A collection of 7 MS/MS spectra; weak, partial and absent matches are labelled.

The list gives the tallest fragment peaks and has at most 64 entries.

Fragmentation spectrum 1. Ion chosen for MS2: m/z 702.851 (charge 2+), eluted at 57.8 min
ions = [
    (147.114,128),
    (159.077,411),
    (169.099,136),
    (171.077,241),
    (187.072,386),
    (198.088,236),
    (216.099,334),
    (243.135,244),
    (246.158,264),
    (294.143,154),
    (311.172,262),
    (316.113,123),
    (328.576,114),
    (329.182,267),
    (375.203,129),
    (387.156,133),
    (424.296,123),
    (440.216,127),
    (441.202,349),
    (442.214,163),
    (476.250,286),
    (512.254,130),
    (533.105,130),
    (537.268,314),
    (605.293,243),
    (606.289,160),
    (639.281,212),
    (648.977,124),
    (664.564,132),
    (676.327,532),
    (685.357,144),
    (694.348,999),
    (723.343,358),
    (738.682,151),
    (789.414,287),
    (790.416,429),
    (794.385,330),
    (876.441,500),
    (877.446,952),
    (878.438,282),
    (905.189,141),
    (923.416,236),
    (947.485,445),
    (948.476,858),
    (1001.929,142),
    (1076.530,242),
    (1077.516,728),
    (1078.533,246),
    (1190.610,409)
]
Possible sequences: {"QSLEASLAETEGR[+14.0157]": "more likely than not", "QSLEASLAETE[+14.0157]GR": "less likely"}
Positional isomers that this scan does not fully resolve.
Ions assigned (top candidate): 198.09 [b(2)-H2O]; 216.10 [b(2)]; 246.16 [y(2)]; 311.17 [b(3)-H2O]; 329.18 [b(3)]; 375.20 [y(3)]; 440.22 [b(4)-H2O]; 441.20 [b(4)-NH3]; 476.25 [y(4)]; 605.29 [y(5)]; 676.33 [y(6)]; 694.35 [parent-NH3++]; 789.41 [y(7)]; 876.44 [y(8)]; 947.49 [y(9)]; 1076.53 [y(10)]

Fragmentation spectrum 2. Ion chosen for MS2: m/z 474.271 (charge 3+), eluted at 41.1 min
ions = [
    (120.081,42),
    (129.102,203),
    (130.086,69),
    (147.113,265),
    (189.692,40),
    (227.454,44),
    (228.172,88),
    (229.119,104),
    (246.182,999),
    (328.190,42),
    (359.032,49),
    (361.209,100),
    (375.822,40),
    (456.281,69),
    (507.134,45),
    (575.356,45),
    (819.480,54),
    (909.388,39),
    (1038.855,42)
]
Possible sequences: {"KARADHGLIPDVK via the M+1 peak": "more likely than not"}
Ions assigned: 129.10 [y(1)-H2O]; 130.09 [y(1)-NH3]; 147.11 [y(1)]; 228.17 [y(2)-H2O]; 246.18 [y(2)]; 361.21 [y(3)]

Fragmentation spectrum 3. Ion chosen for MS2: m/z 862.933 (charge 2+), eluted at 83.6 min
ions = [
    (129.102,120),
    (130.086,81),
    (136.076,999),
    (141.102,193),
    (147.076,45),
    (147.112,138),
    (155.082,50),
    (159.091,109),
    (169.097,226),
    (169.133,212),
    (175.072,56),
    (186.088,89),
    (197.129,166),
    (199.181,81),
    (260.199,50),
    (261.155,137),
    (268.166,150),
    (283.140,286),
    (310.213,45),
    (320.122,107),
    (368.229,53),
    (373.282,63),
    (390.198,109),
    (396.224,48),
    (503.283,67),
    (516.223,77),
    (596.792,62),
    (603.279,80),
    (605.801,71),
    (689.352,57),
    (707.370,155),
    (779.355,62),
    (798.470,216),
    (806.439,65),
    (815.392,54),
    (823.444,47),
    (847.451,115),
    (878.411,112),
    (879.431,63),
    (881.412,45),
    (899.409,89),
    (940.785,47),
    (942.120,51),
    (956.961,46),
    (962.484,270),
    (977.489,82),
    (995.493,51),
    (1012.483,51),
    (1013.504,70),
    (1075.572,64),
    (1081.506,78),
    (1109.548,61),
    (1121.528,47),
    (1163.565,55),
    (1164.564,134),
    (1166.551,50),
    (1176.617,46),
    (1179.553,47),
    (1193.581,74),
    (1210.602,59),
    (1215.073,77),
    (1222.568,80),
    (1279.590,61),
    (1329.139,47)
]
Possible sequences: {"YNRDTLDN[+0.9840]DIMLIK": "highly likely"}
Order not fixed by the main ion series: Y1-D4, N8-M11
Ions assigned: 129.10 [y(1)-H2O]; 130.09 [y(1)-NH3]; 136.08 [imm Y]; 147.11 [y(1)]; 260.20 [y(2)]; 373.28 [y(3)]; 847.45 [y(7)]; 878.41 [b(7)]; 962.48 [y(8)]; 1075.57 [y(9)]; 1176.62 [y(10)]

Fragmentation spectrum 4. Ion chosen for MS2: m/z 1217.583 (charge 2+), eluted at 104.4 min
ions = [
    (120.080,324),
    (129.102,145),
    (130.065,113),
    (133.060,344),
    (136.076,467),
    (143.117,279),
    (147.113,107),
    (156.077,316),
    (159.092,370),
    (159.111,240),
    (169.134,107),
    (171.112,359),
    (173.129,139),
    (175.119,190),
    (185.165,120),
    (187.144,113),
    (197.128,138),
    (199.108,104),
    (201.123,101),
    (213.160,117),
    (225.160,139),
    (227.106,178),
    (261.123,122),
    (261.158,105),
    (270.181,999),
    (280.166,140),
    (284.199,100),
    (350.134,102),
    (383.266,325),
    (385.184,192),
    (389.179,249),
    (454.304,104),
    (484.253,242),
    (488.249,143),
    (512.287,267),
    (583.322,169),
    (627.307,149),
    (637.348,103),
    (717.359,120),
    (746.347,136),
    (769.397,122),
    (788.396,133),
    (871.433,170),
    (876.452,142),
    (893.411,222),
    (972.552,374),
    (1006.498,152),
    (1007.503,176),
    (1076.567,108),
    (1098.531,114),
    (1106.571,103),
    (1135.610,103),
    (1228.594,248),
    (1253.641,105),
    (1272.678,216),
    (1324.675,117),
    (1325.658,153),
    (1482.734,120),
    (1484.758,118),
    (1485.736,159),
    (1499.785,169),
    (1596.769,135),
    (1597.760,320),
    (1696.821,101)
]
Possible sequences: unassigned

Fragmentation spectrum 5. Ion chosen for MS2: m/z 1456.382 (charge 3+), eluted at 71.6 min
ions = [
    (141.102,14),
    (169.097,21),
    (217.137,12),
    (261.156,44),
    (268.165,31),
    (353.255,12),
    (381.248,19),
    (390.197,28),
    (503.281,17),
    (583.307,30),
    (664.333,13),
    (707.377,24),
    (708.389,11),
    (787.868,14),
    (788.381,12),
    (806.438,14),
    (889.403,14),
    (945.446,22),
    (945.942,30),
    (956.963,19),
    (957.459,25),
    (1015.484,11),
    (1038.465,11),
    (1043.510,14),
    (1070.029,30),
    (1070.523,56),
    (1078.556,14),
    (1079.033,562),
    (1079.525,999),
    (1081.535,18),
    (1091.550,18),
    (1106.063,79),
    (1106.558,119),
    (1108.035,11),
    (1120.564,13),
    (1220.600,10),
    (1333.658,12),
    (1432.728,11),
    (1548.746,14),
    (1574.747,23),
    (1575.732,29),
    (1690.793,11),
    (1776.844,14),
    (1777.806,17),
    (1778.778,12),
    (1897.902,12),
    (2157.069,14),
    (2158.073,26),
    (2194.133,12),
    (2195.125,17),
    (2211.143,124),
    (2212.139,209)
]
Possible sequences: {"NHHPEQQSSLLNLSSTKPTDQESMNTGTLASLQGSTRRSK via the M+1 peak": "about even"}
Ions assigned: 1108.04 [b(20)++]

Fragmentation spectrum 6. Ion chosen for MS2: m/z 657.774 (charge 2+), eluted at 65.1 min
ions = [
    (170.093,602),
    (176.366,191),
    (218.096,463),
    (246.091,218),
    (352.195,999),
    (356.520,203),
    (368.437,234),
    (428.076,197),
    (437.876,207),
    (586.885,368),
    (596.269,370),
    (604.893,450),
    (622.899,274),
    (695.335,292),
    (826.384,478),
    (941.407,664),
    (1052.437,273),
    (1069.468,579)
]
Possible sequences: {"NMQDMVEDYR[+14.0157]": "more likely than not", "NMQDMVE[+14.0157]DYR": "less likely"}
Positional isomers that this scan does not fully resolve.
Ions assigned (top candidate): 218.10 [a(2)]; 246.09 [b(2)]; 352.20 [y(2)]; 596.27 [y(4)]; 695.34 [y(5)]; 826.38 [y(6)]; 941.41 [y(7)]; 1052.44 [y(8)-NH3]; 1069.47 [y(8)]

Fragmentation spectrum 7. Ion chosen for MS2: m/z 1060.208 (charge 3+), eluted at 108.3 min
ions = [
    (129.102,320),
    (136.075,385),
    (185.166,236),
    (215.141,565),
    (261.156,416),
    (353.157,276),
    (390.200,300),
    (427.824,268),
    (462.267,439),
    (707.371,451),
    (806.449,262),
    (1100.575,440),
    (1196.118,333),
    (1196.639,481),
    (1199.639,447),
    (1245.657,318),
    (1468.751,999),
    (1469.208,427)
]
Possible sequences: {"LESEETVVLEAHGGQ[+0.9840]GTIQVSVTVHDFPAK": "less likely", "LESEETVVLEAHGGQGTIQ[+0.9840]VSVTVHDFPAK": "less likely", "LESEETVVLEAHGGQGTIQVSVTVHDFPAK via the M+1 peak": "less likely"}
Ions assigned (top candidate): 129.10 [y(1)-H2O]; 215.14 [a(2)]; 462.27 [y(4)]; 1100.58 [y(10)]; 1196.12 [y(23)++]; 1199.64 [y(11)]; 1245.66 [y(24)++]; 1468.75 [y(28)++]

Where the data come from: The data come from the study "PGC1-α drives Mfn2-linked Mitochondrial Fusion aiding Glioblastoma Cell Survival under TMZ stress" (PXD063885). The sample comes from Homo sapiens. enzyme=trypsin. Setup: Orbitrap Exploris 240, HCD.